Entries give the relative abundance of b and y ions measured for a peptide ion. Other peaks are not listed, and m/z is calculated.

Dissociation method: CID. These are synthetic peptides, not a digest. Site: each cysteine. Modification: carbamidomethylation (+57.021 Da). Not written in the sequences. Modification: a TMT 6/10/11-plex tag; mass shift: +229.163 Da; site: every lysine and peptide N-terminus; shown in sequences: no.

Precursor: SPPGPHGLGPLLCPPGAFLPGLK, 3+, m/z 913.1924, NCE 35
[317.202,3] = b1+
[376.276,23] = y1+
[378.763,1] = y5++
[401.724,2] = b6++
[414.255,2] = b2+
[430.235,5] = b7++
[452.297,1] = y6++
[486.777,12] = b8++
[489.360,6] = y2+
[511.308,3] = b3+
[515.288,14] = b9++
[516.326,2] = y8++
[546.381,6] = y3+
[563.814,3] = b10++
[564.853,3] = y9++
[568.329,4] = b4+
[613.379,81] = y10++
[620.356,35] = b11++
[643.434,54] = y4+
[665.382,3] = b5+
[676.898,38] = b12++
[693.394,11] = y11++
[749.936,9] = y12++
[756.913,100] = b13++
[802.441,24] = b6+
[806.478,7] = y13++
[853.966,8] = b15++
[855.005,14] = y14++
[859.462,15] = b7+
[882.477,22] = b16++
[883.515,20] = y15++
[903.586,30] = y6+
[917.995,2] = b17++
[940.057,4] = y16++
[972.546,11] = b8+
[974.624,11] = y7+
[991.530,17] = b18++
[1029.568,9] = b9+
[1031.645,9] = y8+
[1037.098,6] = y18++
[1048.072,51] = b19++
[1085.624,5] = y19++
[1096.598,5] = b20++
[1125.109,7] = b21++
[1126.621,5] = b10+
[1128.698,18] = y9+
[1162.661,5] = y21++
[1181.651,7] = b22++
[1211.188,6] = y22++
[1225.751,77] = y10+
[1239.705,4] = b11+
[1352.789,13] = b12+
[1385.781,18] = y11+
[1498.865,4] = y12+
[1512.819,21] = b13+
[1766.024,1] = y15+

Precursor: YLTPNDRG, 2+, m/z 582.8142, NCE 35
[231.109,5] = y4++
[232.140,54] = y2+
[279.635,1] = y5++
[330.159,6] = y6++
[347.167,1] = y3+
[386.701,3] = y7++
[393.234,39] = b1+
[461.210,2] = y4+
[506.318,58] = b2+
[545.298,94] = b7++
[558.263,37] = y5+
[607.365,93] = b3+
[659.311,33] = y6+
[704.418,3] = b4+
[772.395,55] = y7+
[818.461,16] = b5+
[933.488,100] = b6+

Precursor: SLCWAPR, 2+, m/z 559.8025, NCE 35
[175.119,15] = y1+
[272.172,14] = y2+
[317.202,17] = b1+
[343.209,8] = y3+
[430.286,14] = b2+
[529.288,18] = y4+
[590.317,38] = b3+
[689.319,17] = y5+
[776.396,42] = b4+
[802.403,20] = y6+
[847.433,100] = b5+
[944.486,8] = b6+

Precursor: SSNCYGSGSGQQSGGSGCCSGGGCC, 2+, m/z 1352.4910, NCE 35
[396.101,1] = y3+
[404.234,2] = b2+
[453.122,3] = y4+
[510.144,6] = y5+
[518.277,11] = b3+
[597.176,12] = y6+
[678.308,20] = b4+
[757.206,21] = y7+
[841.371,51] = b5+
[898.393,23] = b6+
[917.237,11] = y8+
[974.258,41] = y9+
[985.425,36] = b7+
[1042.446,23] = b8+
[1061.290,27] = y10+
[1118.312,38] = y11+
[1129.478,51] = b9+
[1175.333,81] = y12+
[1186.500,15] = b10+
[1262.365,100] = y13+
[1314.558,60] = b11+
[1390.424,41] = y14+
[1442.617,69] = b12+
[1518.482,9] = y15+
[1529.649,61] = b13+
[1575.504,38] = y16+
[1586.670,18] = b14+
[1643.692,22] = b15+
[1662.536,9] = y17+
[1719.557,24] = y18+
[1730.724,31] = b16+
[1787.745,6] = b17+
[1806.589,10] = y19+
[1863.611,41] = y20+
[1947.776,15] = b18+